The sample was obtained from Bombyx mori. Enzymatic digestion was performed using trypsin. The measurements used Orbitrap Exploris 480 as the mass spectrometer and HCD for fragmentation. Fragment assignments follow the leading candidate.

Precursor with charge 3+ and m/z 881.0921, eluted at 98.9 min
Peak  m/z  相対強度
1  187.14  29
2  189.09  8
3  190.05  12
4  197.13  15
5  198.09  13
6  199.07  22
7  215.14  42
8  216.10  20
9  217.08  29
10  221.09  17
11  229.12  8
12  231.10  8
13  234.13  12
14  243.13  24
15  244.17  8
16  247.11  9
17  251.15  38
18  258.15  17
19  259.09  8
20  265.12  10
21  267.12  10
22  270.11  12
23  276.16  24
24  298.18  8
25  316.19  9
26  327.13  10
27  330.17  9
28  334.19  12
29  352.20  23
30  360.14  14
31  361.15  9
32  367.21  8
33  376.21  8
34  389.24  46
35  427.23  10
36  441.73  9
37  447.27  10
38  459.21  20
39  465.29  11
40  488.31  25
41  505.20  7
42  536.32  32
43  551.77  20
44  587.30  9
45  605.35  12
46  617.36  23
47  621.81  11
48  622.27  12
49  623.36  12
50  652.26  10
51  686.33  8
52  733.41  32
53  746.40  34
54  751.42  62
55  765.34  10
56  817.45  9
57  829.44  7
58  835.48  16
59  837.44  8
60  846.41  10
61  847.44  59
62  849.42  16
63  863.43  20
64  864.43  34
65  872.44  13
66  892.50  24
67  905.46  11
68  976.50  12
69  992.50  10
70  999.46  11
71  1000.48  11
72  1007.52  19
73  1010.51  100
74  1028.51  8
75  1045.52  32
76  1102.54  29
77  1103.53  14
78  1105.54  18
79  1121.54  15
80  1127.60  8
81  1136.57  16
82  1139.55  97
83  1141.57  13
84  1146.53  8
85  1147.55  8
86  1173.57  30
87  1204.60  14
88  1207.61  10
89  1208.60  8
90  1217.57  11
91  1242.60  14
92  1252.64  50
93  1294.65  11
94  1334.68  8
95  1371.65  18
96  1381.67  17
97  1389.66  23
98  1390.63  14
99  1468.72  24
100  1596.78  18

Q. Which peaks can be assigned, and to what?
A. {"276.16": "y2 +EK", "389.24": "y3 +L", "488.31": "y4 +V", "617.36": "y5 +E", "746.40": "y6 +E", "847.44": "y7 +T", "1010.51": "y8 +Y", "1139.55": "y9 +E", "1252.64": "y10 +I", "1381.67": "y11 +E", "1468.72": "y12 +S", "1596.78": "y14 +GA", "251.15": "b2 +IH", "352.20": "b3 +T", "465.29": "b4 +I", "536.32": "b5 +A", "623.36": "b6 +S", "751.42": "b7 +Q", "376.21": "b7^2", "441.73": "b8^2 +M", "1045.52": "b9 +Y", "1102.54": "b10 +G", "551.77": "b10^2", "1173.57": "b11 +A", "587.30": "b11^2", "1389.66": "b13 +SE", "258.15": "y2-H2O", "829.44": "y7-H2O", "992.50": "y8-H2O", "1121.54": "y9-H2O", "334.19": "b3-H2O", "447.27": "b4-H2O", "605.35": "b6-H2O", "733.41": "b7-H2O", "367.21": "b7-H2O^2", "1028.51": "b9-NH3", "1242.60": "b12-H2O", "621.81": "b12-H2O^2", "1371.65": "b13-H2O", "686.33": "b13-H2O^2", "187.14": "internal TI-CO", "189.09": "internal SE-CO", "197.13": "internal TI-H2O", "198.09": "internal SQ-H2O", "199.07": "internal SE-H2O", "215.14": "internal TI", "216.10": "internal SQ", "217.08": "internal SE", "221.09": "internal YG", "229.12": "internal EV", "231.10": "internal TE", "243.13": "internal EI", "247.11": "internal YT-H2O", "259.09": "internal EE", "265.12": "internal YT", "360.14": "internal TEE", "459.21": "internal SEIE"}

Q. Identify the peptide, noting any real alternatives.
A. {"IHTIASQMYGASEIEYTEEVLEK": "confident, 99%"}

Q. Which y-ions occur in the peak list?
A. y2, y3, y4, y5, y6, y7, y8, y9, y10, y11, y12 and y14.